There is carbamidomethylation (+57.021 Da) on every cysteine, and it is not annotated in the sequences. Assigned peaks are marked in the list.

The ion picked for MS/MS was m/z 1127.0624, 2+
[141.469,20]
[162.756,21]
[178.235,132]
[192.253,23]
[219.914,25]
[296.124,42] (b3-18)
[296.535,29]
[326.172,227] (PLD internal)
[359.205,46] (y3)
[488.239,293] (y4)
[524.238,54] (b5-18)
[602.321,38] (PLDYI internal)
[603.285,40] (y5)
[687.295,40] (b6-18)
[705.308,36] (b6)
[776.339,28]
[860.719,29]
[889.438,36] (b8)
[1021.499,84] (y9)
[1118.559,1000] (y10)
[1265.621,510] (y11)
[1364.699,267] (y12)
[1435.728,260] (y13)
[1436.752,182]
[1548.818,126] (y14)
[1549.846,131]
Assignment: ESPLDYIAVFPPHIADEPSR (very likely, 90%)
Mods: none
Calculated monoisotopic mass: 2252.1113 Da
Mass error: -0.5 ppm
Cleavages seen: 9 of 19
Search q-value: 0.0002
Precursor neutral mass: 2252.110 Da
Residues the ladder does not order: E1-Y6, P12-A15, P18-R20

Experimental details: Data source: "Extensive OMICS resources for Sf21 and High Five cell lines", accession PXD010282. The study's record names Spodoptera frugiperda and Trichoplusia ni. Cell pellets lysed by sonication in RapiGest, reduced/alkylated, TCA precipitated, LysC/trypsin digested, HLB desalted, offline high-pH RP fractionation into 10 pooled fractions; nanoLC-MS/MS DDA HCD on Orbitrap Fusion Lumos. Sample details: strain: High Five; material: cells; extract: tryptic peptides, high pH reversed-phase prefractionated; method: MaxQuant Andromeda peak list, HCD FTMS. Digest: trypsin. Note that fragments of known charge are reported as if singly charged.